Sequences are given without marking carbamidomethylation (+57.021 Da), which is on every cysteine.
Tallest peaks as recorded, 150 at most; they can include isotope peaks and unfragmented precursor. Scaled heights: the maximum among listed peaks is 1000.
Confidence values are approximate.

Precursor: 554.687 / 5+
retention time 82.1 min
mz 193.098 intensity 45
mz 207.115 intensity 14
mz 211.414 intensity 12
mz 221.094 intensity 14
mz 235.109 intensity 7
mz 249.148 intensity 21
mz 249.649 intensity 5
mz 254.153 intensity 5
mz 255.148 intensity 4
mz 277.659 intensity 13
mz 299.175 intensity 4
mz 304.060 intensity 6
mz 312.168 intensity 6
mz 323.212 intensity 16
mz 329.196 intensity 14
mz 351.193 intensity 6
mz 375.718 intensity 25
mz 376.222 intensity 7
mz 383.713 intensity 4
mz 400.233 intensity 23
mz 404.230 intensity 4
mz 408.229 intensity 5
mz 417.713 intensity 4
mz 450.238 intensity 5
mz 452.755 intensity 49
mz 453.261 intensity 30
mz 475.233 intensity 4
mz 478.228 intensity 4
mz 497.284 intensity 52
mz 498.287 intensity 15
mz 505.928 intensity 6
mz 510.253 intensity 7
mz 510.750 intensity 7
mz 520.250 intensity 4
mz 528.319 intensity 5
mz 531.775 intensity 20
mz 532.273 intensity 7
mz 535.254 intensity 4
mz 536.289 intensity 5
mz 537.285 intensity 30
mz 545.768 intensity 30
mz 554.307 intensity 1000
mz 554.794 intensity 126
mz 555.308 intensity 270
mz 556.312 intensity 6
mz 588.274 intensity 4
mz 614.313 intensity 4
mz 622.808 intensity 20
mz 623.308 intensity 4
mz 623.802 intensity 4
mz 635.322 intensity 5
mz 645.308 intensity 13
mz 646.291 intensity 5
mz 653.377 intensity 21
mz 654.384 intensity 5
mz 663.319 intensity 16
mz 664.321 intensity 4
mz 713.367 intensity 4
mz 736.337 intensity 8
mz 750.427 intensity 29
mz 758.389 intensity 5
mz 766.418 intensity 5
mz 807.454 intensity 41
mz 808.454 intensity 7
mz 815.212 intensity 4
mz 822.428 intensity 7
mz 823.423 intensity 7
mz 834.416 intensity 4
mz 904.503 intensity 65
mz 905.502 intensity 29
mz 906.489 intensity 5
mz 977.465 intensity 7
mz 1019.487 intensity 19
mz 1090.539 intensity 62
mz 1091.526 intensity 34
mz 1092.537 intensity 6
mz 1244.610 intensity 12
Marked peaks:
904.503 → y10
497.284 → y5
452.755 → y10^2+
193.098 → a2
807.454 → y9
453.261 → y10^2+ M+1
537.285 → y6-NH3
750.427 → y8
905.502 → y10 M+1
375.718 → y8^2+
400.233 → y4
249.148 → y5^2+
653.377 → y7
663.319 → b7
498.287 → y5 M+1
329.196 → y3
221.094 → b2
645.308 → b7-H2O
277.659 → y6^2+
808.454 → y9 M+1
376.222 → y8^2+ M+1
312.168 → y3-NH3
254.153 → GPV internal
450.238 → a5
646.291 → b7-NH3
758.389 → b8-H2O
408.229 → PGPVG internal
635.322 → a7
654.384 → y7 M+1
249.649 → y5^2+ M+1
664.321 → b7 M+1
255.148 → y2-NH3
404.230 → y9^2+
299.175 → GLQ internal
588.274 → b6-H2O
478.228 → b5
Candidate peptides: {"GYSGLQGLP(ox)GLAGLHGDQGAPGPVGPAGPR": 0.30}
Observed mass: 2768.399 Da

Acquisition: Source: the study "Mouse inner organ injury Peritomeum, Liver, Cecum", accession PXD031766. Source species: Mus musculus. Conditions of this sample: strain: C57BL/6J; genotype: wild type; material: peritoneum; site: original labeled patch; treatment: surface matrix labeling with NHS-biotin and distant injury; time: 24 hours post injury; extract: streptavidin pulldown of biotin-labeled matrix. Digestion enzyme: trypsin. How were the spectra acquired? On Q Exactive HF, using HCD.